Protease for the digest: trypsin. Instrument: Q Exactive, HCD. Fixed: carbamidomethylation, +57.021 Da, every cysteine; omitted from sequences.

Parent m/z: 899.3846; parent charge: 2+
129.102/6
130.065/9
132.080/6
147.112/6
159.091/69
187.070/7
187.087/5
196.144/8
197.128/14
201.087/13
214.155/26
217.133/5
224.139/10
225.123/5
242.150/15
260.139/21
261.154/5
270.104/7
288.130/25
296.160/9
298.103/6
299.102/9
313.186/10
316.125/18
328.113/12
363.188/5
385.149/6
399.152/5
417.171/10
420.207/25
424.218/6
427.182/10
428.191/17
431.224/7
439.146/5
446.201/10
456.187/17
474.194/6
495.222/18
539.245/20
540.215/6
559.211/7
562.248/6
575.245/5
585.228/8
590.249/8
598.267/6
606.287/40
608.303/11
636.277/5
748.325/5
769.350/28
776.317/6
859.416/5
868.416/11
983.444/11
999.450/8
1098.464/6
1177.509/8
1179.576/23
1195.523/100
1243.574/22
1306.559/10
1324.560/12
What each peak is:
147.112: y1+
363.188: y3+
420.207: y4+
606.287: y5+
769.350: y6+
868.416: y7+
983.444: y8+
1098.464: y9+
1195.523: y10+
598.267: y10++
1324.560: y11+
187.070: b2+
474.194: b4+
129.102: y1-H2O+
1177.509: y10-H2O+
1306.559: y11-H2O+
270.104: b3-H2O+
456.187: b4-H2O+
585.228: b5-H2O+
446.201: a4+
328.113: internal-PDD
427.182: internal-PDDV
776.317: internal-PDDVYW
159.091: immonium W
Putative peptide: ADTWEPDDVYWGSEK
Estimated confidence: 0.99
Mods: none
Calculated mass: 1796.7530 Da
Share of listed intensity explained: 50%
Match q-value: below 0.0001